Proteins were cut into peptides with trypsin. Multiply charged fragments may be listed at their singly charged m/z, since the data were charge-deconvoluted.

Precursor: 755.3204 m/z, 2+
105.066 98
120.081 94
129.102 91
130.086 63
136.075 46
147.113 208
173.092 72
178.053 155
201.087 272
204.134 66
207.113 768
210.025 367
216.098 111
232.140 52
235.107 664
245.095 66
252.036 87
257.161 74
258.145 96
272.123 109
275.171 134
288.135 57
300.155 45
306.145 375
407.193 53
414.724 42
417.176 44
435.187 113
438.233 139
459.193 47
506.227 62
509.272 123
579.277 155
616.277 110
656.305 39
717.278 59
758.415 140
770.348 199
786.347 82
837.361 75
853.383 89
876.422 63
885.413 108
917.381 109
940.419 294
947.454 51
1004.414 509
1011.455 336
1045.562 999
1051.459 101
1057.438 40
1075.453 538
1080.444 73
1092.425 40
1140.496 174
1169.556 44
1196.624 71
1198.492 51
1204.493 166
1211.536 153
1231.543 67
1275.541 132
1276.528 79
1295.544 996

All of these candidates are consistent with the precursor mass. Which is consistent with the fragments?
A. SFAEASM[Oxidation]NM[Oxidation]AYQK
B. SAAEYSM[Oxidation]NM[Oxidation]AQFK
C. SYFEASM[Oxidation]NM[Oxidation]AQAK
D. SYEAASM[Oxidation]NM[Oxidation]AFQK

SFAEASM[Oxidation]NM[Oxidation]AYQK, labeled A. In terms of matched b and y ions, the counts are 16 for A, 1 for B, 1 for C and 2 for D.

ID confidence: 99%
Fragment matches: y1 (147.113); y2 (275.171); y3 (438.233); y4 (509.272); y5 (656.305); y6 (770.348); y7 (917.381); y7++ (459.193); y8 (1004.414); y9 (1075.453); y10 (1204.493); y11 (1275.541); b2 (235.107); b3 (306.145); b4 (435.187); b5 (506.227); y1-H2O (129.102); y1-NH3 (130.086); y2-H2O (257.161); y2-NH3 (258.145); y7-CH4SO (853.383); y8-CH4SO (940.419); y9-CH4SO (1011.455); y9-H2O (1057.438); y10-CH4SO (1140.496); y11-CH4SO (1211.536); b3-H2O (288.135); b4-H2O (417.176); a2 (207.113); a4 (407.193); AE-CO internal (173.092); AE internal (201.087); AEA internal (272.123); imm. F (120.081); imm. Y (136.075)